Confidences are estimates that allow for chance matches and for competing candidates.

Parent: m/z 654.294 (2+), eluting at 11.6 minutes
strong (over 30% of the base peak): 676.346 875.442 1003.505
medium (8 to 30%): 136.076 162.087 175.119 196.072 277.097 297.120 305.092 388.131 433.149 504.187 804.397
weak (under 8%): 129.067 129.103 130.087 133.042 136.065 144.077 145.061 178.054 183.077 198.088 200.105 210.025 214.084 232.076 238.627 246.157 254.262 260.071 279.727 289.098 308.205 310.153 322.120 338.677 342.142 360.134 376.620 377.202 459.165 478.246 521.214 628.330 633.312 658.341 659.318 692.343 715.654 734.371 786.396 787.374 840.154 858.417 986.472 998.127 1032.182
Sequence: (+57.02)-SC(+57.02)QAQPTTMAR (90%)
PTMs: carbamidomethylation on the N-terminus and carbamidomethylation on C2
Explained intensity: 62%
Cleavages seen: 9 of 10
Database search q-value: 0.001
From protein: Kappa-casein (CSN3, P02668)
Measured neutral mass: 1306.573 Da
Annotation: 133.042 C(cam) immonium; 145.061 b1; 175.119 y1; 200.105 int(QA); 246.157 y2; 277.097 a2; 289.098 int(C(+57.02)Q); 305.092 b2; 338.677 y6^2+; 360.134 int(C(+57.02)QA); 377.202 y3; 433.149 b3; 478.246 y4; 504.187 b4; 658.341 y6-H2O; 659.318 y6-NH3; 676.346 y6; 786.396 y7-H2O; 787.374 y7-NH3; 858.417 y8-NH3; 875.442 y8; 986.472 y9-NH3; 1003.505 y9

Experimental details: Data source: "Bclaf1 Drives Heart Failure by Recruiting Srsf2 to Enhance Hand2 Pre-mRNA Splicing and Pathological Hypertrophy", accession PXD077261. Derived from Mus musculus. Proteins were proteolysed with trypsin. The measurements used Q Exactive as the mass spectrometer and HCD for fragmentation.